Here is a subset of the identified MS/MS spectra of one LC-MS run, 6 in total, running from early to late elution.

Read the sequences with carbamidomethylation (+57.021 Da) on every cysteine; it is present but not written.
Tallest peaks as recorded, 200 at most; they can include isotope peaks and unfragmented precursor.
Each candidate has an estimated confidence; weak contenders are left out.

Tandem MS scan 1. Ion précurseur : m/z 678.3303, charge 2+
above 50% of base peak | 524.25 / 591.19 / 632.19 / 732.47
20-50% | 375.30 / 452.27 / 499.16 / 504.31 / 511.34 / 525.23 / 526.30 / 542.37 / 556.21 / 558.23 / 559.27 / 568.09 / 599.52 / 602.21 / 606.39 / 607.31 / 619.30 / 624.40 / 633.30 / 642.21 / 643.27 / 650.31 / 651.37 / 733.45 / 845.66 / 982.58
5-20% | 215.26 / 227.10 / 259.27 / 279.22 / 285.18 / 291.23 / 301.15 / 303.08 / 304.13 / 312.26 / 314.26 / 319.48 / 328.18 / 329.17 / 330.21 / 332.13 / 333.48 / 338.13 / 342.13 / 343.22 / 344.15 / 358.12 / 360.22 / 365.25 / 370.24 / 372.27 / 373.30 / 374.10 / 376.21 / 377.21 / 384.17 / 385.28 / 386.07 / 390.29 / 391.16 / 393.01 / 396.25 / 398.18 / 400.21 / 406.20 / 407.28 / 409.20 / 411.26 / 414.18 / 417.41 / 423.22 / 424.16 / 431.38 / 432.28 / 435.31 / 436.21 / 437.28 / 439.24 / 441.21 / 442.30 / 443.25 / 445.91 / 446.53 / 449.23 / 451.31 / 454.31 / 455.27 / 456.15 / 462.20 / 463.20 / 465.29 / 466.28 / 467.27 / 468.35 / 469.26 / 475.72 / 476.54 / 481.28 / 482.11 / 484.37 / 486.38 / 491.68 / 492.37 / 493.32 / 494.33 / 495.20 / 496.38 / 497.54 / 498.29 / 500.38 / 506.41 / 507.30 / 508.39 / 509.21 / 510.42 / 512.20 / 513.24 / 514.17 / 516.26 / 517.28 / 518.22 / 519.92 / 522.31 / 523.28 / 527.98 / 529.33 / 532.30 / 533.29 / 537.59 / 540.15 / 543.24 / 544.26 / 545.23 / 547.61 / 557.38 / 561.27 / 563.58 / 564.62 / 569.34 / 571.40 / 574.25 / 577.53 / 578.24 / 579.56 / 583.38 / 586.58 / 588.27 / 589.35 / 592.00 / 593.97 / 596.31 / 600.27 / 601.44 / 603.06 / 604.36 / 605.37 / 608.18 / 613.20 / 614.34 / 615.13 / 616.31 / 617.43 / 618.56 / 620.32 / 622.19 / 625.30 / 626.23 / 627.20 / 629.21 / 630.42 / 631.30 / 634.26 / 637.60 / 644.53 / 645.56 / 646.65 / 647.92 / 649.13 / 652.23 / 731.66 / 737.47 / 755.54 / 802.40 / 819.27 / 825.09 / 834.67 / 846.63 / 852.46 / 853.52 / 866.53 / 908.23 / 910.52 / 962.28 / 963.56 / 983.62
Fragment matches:
m/z 375.30: y_3
m/z 504.31: y_4
m/z 511.34: b_5
m/z 512.20: b_5 isotope
m/z 599.52: y_10++
m/z 606.39: b_6-H2O
m/z 619.30: y_5
m/z 624.40: b_6
m/z 625.30: b_6 isotope
m/z 650.31: y_11++
m/z 732.47: y_6
m/z 733.45: y_6 isotope
m/z 737.47: b_7
m/z 845.66: y_7
m/z 846.63: y_7 isotope
m/z 852.46: b_8
m/z 853.52: b_8 isotope
m/z 963.56: b_9-H2O
m/z 982.58: y_8
m/z 983.62: y_8 isotope
Proposed peptide: GTSQHILDEAER (confident, 99%)
Bonds covered: 8 of 11
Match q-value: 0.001
Order not fixed by the main ion series: S3-Q4, A10-R12

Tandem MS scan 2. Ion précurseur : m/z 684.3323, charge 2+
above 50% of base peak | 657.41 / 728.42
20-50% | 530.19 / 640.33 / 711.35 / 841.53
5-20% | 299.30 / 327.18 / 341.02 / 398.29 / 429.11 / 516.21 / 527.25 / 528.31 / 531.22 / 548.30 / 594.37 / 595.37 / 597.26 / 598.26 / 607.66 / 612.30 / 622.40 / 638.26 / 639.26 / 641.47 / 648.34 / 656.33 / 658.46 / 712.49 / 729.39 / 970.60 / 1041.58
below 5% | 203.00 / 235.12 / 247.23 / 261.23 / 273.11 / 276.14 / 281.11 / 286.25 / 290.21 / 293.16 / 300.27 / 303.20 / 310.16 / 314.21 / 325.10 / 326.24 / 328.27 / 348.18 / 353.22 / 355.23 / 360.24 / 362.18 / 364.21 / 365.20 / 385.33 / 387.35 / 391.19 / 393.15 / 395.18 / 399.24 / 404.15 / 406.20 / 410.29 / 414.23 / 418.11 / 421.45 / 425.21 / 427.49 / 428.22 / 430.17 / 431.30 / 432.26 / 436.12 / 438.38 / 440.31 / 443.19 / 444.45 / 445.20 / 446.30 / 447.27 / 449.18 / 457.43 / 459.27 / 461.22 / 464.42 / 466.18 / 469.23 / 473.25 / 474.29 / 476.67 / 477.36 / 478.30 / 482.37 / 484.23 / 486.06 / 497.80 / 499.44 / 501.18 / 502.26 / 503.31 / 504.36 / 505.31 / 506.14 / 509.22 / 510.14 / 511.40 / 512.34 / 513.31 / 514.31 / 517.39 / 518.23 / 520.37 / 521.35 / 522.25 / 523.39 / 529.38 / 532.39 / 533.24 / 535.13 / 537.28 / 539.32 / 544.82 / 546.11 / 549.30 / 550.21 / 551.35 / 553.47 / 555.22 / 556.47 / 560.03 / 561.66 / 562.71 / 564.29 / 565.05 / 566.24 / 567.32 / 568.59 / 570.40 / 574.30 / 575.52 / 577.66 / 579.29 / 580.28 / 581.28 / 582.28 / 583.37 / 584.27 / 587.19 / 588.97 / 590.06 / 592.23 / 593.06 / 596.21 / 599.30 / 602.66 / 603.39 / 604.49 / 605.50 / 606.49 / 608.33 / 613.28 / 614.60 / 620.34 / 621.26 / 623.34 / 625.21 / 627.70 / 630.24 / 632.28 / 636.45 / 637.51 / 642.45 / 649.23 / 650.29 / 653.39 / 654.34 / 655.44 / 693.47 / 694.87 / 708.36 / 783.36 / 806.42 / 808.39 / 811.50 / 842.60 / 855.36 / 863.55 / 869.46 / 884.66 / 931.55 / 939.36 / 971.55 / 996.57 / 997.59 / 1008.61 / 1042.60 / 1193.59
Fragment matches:
m/z 299.30: a_2
m/z 303.20: y_2
m/z 327.18: b_2
m/z 360.24: y_3
m/z 398.29: b_3
m/z 399.24: b_3 isotope
m/z 431.30: y_4
m/z 509.22: b_4-H2O
m/z 527.25: b_4
m/z 528.31: b_4 isotope
m/z 612.30: a_5
m/z 622.40: b_5-H2O
m/z 623.34: b_5-H2O isotope
m/z 640.33: b_5
m/z 641.47: b_5 isotope
m/z 657.41: y_6
m/z 658.46: y_6 isotope
m/z 711.35: b_6
m/z 712.49: b_6 isotope
m/z 728.42: y_7
m/z 729.39: y_7 isotope
m/z 841.53: y_8
m/z 842.60: y_8 isotope
m/z 970.60: y_9
m/z 971.55: y_9 isotope
m/z 1041.58: y_10
m/z 1042.60: y_10 isotope
Proposed peptide: YYAEIAPEAGQR (confident, 99%)
Bonds covered: 8 of 11
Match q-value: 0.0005
Order not fixed by the main ion series: P7-E8, Q11-R12

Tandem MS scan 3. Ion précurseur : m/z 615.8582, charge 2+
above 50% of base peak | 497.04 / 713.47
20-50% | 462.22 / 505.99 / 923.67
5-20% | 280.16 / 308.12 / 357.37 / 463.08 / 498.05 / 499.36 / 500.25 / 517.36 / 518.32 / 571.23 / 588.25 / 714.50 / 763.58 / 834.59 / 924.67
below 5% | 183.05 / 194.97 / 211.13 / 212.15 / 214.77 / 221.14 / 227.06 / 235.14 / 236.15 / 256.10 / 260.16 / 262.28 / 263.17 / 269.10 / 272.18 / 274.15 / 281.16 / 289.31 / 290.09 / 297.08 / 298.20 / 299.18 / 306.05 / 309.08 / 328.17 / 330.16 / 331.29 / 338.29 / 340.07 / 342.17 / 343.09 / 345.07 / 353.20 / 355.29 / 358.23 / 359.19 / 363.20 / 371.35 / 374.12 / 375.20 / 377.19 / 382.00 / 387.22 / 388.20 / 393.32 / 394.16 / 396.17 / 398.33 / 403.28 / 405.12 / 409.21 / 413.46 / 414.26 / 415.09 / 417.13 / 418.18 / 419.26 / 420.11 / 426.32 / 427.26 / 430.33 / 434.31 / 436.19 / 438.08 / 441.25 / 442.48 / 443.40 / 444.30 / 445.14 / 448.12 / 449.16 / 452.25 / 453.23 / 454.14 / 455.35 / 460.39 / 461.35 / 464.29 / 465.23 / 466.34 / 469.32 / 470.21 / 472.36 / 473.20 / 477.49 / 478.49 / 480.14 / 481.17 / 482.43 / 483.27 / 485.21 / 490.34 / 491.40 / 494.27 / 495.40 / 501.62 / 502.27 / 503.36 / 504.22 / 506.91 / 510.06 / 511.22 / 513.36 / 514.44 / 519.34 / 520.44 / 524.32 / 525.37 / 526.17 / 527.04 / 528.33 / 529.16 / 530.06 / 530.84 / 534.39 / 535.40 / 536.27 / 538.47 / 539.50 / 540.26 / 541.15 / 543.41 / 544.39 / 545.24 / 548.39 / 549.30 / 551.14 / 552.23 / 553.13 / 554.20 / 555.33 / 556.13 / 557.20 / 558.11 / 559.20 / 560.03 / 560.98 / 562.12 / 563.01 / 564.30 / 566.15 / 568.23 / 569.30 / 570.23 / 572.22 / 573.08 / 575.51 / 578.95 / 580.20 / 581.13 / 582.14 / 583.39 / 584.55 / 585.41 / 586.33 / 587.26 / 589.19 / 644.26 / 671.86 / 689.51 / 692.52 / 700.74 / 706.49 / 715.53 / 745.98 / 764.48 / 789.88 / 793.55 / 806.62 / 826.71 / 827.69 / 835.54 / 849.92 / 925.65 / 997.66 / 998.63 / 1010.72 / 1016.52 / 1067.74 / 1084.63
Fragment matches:
m/z 221.14: b_2
m/z 280.16: a_3
m/z 308.12: b_3
m/z 331.29: y_3
m/z 405.12: b_4
m/z 462.22: y_9++
m/z 490.34: a_5
m/z 497.04: y_10-H2O++
m/z 499.36: y_5-H2O
m/z 505.99: y_10++
m/z 517.36: y_5
m/z 518.32: b_5
m/z 519.34: b_5 isotope
m/z 713.47: y_7
m/z 923.67: y_9
m/z 924.67: y_9 isotope
Proposed peptide: YGSPIPVSVLAK (confident, 99%)
Bonds covered: 6 of 11
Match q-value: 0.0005
Order not fixed by the main ion series: Y1-G2, P6-V7, S8-V9, L10-K12

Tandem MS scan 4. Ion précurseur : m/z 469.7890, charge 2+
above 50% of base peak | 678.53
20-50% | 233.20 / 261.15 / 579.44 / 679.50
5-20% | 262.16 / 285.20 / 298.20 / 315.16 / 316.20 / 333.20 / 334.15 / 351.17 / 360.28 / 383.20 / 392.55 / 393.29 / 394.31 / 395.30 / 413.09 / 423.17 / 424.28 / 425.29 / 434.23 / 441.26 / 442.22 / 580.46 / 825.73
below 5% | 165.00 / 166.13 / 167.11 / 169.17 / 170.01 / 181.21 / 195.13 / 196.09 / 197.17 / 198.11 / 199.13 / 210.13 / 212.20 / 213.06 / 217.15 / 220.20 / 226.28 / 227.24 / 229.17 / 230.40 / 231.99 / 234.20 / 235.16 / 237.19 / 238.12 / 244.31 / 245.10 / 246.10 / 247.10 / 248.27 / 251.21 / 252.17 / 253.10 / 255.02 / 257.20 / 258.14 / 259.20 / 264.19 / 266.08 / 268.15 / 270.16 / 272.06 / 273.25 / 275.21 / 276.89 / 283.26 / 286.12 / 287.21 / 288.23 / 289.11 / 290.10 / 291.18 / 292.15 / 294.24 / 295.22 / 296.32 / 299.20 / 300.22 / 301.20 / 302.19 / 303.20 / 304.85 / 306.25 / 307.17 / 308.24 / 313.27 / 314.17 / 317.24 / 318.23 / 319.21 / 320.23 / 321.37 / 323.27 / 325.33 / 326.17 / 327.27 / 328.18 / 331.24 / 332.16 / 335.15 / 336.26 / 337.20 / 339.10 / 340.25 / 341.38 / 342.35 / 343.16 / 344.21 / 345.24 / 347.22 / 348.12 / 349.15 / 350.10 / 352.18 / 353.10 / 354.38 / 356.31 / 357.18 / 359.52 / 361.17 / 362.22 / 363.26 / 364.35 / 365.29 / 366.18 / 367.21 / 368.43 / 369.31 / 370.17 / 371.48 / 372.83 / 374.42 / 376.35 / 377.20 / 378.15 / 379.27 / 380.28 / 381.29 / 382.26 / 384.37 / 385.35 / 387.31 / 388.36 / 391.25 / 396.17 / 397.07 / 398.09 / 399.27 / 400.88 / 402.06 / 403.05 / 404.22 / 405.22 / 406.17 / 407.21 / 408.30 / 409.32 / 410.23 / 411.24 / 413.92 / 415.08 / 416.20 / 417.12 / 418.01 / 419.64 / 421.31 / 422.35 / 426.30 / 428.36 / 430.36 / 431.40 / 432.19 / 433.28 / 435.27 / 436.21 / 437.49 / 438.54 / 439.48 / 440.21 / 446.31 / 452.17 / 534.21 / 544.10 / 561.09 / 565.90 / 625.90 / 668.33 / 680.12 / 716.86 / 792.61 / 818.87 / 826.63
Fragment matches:
m/z 233.20: a_2
m/z 248.27: y_2
m/z 261.15: b_2
m/z 360.28: b_3
m/z 361.17: b_3 isotope
m/z 395.30: y_3
m/z 396.17: y_3 isotope
m/z 579.44: y_5
m/z 580.46: y_5 isotope
m/z 678.53: y_6
m/z 679.50: y_6 isotope
Proposed peptide: LFVIAFTK (confident, 98%)
Bonds covered: 4 of 7
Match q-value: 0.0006
Order not fixed by the main ion series: L1-F2, I4-A5, T7-K8

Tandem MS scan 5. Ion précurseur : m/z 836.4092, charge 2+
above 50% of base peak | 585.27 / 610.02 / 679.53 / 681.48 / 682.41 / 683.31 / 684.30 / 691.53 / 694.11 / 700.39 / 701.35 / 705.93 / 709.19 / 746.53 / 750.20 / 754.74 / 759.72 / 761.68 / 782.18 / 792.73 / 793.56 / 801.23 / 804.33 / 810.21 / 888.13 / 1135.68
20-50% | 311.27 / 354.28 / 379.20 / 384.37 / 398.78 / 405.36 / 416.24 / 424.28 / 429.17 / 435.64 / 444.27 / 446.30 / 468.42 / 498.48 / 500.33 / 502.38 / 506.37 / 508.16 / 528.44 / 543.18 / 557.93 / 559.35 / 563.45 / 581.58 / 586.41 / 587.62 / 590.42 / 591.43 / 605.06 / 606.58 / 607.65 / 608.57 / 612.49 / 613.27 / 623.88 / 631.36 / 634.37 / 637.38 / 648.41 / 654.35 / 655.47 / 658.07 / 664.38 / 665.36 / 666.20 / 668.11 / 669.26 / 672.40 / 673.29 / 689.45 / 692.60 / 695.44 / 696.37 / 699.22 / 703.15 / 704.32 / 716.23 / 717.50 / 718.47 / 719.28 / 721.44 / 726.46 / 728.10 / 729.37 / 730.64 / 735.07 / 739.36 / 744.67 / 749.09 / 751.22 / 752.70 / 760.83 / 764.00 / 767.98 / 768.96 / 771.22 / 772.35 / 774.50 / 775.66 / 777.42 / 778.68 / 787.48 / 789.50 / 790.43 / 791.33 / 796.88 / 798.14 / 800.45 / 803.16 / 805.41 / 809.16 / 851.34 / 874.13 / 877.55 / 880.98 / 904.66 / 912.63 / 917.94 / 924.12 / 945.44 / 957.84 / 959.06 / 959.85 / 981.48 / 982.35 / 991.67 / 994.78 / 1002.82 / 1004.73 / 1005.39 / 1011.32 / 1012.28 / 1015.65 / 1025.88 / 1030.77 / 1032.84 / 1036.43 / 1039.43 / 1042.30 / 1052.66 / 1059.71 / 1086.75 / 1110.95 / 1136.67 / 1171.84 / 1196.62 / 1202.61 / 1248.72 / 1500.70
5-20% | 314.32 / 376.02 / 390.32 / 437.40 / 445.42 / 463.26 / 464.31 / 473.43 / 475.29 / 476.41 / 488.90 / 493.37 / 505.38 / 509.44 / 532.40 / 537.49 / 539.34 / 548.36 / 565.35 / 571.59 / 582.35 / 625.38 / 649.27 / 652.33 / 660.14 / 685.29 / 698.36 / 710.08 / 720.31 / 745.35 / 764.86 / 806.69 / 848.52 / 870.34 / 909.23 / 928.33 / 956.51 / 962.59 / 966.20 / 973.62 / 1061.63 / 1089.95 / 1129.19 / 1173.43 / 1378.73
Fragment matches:
m/z 311.27: b_2
m/z 314.32: y_3-H2O
m/z 424.28: b_3
m/z 509.44: a_4
m/z 537.49: b_4
m/z 563.45: y_6
m/z 634.37: y_7
m/z 681.48: b_6
m/z 691.53: y_8
m/z 692.60: y_8 isotope
m/z 877.55: y_9
m/z 981.48: b_8
m/z 991.67: y_10
m/z 1135.68: y_12
m/z 1136.67: y_12 isotope
m/z 1196.62: b_11
m/z 1248.72: y_13
Proposed peptide: YFLLGSNWGASSGNAK (probable, 90%)
Bonds covered: 9 of 15
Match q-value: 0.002
Order not fixed by the main ion series: Y1-F2, G5-S6, S12-K16

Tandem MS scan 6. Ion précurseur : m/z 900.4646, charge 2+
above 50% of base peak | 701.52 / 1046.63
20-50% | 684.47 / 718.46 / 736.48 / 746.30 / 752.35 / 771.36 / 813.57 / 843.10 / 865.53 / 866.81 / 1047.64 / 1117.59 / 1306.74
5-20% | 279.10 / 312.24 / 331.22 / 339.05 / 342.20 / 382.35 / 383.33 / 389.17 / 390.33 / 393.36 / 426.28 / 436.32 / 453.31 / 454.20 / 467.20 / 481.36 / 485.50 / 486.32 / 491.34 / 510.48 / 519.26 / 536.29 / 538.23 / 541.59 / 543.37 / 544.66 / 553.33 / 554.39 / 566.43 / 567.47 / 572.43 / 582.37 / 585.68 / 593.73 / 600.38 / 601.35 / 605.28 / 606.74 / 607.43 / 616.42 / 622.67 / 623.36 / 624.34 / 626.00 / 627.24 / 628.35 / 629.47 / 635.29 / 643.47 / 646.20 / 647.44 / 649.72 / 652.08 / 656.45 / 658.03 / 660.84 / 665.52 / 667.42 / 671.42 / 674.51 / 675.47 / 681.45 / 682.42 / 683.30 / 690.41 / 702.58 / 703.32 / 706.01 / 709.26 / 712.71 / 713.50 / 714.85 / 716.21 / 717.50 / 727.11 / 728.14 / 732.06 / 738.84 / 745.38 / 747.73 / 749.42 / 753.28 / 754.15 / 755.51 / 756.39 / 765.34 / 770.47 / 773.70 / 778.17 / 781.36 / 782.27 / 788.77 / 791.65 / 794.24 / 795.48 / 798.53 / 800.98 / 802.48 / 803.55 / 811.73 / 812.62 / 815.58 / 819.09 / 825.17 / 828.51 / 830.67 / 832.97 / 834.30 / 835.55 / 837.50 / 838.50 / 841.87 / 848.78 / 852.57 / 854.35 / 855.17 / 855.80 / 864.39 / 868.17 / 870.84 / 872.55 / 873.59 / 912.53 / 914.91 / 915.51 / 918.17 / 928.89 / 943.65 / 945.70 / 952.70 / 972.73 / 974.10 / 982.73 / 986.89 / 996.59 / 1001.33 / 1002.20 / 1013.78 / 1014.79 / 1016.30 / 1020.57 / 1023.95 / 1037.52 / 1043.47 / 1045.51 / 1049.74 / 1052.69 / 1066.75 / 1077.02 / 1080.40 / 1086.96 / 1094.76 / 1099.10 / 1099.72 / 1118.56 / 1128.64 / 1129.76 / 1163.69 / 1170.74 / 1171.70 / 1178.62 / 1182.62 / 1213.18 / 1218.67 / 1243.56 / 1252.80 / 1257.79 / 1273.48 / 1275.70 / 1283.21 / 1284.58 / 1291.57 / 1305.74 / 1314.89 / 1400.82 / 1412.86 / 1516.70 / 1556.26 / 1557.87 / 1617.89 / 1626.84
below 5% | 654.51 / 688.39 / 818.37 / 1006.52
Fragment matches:
m/z 382.35: b_3
m/z 390.33: y_3
m/z 491.34: y_4
m/z 554.39: a_5
m/z 582.37: b_5
m/z 665.52: b_6-H2O
m/z 683.30: b_6
m/z 701.52: y_6
m/z 702.58: y_6 isotope
m/z 802.48: y_7
m/z 1046.63: y_9
m/z 1047.64: y_9 isotope
m/z 1099.72: b_10 or y_10-H2O
m/z 1117.59: y_10
m/z 1118.56: y_10 isotope
m/z 1178.62: b_11-H2O
m/z 1218.67: y_11
m/z 1305.74: y_12
m/z 1400.82: y_13-H2O
Proposed peptide: FYALSTAFPTPITNEK (confident, 98%)
Bonds covered: 9 of 15
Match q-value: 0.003
Order not fixed by the main ion series: F1-A3, F8-P9, P11-I12, N14-K16

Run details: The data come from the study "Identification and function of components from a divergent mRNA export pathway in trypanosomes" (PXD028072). Source species: Trypanosoma cruzi Dm28c. Recorded for this sample: strain: Dm28c; genotype: wild type. Enzymatic digestion was performed using trypsin. MS instrument: LTQ Orbitrap XL ETD. Expect fragment mass errors of up to 0.5 m/z.